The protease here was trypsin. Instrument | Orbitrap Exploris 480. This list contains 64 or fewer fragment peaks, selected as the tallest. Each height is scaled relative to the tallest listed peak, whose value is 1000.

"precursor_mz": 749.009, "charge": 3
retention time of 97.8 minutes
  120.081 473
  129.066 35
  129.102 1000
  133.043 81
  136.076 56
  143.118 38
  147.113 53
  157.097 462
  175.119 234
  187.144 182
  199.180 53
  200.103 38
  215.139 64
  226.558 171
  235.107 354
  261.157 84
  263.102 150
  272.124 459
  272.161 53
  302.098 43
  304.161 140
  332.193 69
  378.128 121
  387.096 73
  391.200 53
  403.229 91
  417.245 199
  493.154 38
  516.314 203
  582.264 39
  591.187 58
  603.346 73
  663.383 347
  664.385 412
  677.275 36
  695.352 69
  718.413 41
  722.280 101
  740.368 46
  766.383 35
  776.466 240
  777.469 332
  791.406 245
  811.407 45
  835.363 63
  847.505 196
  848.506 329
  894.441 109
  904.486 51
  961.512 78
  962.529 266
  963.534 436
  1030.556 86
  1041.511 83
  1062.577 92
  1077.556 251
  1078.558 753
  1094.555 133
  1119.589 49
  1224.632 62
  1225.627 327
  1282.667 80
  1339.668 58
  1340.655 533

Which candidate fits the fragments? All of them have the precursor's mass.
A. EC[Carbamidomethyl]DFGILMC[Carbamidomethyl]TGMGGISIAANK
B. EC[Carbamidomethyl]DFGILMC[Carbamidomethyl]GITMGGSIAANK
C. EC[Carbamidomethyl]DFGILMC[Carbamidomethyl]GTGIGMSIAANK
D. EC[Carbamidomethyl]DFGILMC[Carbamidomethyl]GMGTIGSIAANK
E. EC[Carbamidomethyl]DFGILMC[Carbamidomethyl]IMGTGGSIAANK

(C)
Totals of matched b and y ions: 10 for A, 10 for B, 12 for C, 10 for D and 9 for E.

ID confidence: 0.99
Fragment matches: 147.113: y1 +K, 261.157: y2 +N, 332.193: y3 +A, 403.229: y4 +A, 516.314: y5 +I, 603.346: y6 +S, 791.406: y8 +GM, 904.486: y9 +I, 961.512: y10 +G, 1119.589: y12 +GT, 722.280: b6, 835.363: b7 +L, 129.102: y1-H2O, 387.096: b3-H2O, 591.187: b5-H2O, 120.081: immonium F, 133.043: immonium C(cam)
Further peaks fit a co-eluting peptide: GVDFDDALFVIER/2 at m/z 748.37, with 157.097: b2, 175.119: y1, 272.124: b3, 304.161: y2, 417.245: y3, 663.383: y5, 776.466: y6, 847.505: y7, 962.529: y8, 1077.556: y9, 1224.632: y10